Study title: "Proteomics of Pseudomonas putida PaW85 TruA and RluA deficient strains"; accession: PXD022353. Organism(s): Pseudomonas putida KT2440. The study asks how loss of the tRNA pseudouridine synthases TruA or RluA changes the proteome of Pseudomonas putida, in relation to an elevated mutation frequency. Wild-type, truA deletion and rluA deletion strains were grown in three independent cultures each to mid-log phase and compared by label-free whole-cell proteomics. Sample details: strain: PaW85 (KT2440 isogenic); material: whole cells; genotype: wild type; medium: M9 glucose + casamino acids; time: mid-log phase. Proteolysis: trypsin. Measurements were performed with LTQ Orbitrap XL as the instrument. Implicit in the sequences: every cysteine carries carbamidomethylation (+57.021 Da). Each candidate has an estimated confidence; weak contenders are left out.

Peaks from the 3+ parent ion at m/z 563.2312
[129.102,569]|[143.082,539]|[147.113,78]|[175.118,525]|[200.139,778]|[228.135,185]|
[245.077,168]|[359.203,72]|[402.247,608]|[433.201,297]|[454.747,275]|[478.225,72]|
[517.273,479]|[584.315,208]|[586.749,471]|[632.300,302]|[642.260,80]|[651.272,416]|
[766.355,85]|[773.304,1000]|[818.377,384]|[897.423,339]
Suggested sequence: AADEEGCHWDN[Deamidated]GAVR
Match probability: 0.99
Other possibilities: nothing close
Monoisotopic mass: 1686.6692 Da | Share of listed intensity explained: 66% | Cleavages seen: 9 of 14 | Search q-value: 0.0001 | Organism: Pseudomonas putida
Peak assignments:
[129.102,569] "?"|[143.082,539] "b2"|[147.113,78] "?"|[175.118,525] "y1"|[200.139,778] "?"|[228.135,185] "internal-GAV"|
[245.077,168] "internal-DE"|[359.203,72] "?"|[402.247,608] "y4"|[433.201,297] "?"|[454.747,275] "?"|[478.225,72] "y8 2+"|
[517.273,479] "y5"|[584.315,208] "?"|[586.749,471] "y10 2+"|[632.300,302] "y6"|[642.260,80] "y11-H2O 2+"|[651.272,416] "y11 2+"|
[766.355,85] "?"|[773.304,1000] "y13 2+"|[818.377,384] "y7"|[897.423,339] "?"